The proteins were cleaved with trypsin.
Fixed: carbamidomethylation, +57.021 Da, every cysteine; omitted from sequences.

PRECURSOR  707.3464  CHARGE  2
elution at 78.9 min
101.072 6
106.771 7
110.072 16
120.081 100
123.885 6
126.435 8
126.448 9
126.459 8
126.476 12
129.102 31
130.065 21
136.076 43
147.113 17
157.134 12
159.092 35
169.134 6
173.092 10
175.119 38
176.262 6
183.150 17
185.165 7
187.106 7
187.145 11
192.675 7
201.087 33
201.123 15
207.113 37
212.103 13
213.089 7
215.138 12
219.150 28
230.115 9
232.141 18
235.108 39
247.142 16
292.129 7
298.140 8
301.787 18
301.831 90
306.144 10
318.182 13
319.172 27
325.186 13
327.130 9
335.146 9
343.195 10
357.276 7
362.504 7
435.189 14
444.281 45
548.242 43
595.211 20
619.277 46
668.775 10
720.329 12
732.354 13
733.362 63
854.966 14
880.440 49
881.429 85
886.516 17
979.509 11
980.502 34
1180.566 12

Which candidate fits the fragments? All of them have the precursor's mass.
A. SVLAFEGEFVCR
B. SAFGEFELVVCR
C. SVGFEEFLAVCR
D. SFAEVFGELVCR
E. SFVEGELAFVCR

Candidate D. Matches (b and y ions) = 3 for A, 3 for B, 3 for C, 8 for D and 3 for E.

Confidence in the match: 99%
Labelled peaks:
175.119 → y(1)
335.146 → y(2)
733.362 → y(6)
880.440 → y(7)
979.509 → y(8)
235.108 → b(2)
306.144 → b(3)
435.189 → b(4)
720.329 → b(7)-H2O
207.113 → a(2)
120.081 → imm(F)